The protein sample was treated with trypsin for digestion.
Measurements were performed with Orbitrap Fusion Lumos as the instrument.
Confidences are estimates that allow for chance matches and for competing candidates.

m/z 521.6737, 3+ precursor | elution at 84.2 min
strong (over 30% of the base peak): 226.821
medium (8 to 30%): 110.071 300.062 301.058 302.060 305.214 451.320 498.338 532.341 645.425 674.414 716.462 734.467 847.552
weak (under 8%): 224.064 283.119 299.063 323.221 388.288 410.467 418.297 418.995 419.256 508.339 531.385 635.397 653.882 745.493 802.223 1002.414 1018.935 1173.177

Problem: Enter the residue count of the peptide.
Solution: Number of residues: 11.

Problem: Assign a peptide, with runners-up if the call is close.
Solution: [+304.2071]-NLLAIVHPILR (confident, 99%)

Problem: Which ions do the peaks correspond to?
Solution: 716.462: b4 | 498.338: y4 | 532.341: b2 | 110.071: immonium H | 645.425: b3 | 305.214: tag ion | 734.467: y6 | 847.552: y7 | 419.256: b1 | 635.397: y5

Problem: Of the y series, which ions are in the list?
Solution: y4, y5, y6 and y7.

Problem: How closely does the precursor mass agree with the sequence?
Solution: The calculated m/z comes out at 521.6737, for an error of 0.0 ppm.

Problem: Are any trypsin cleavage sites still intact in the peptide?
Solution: Missed cleavages: none.

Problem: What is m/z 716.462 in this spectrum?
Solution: m/z 716.462 corresponds to b4, i.e. the first 4 residues (NLLA), charge 1+.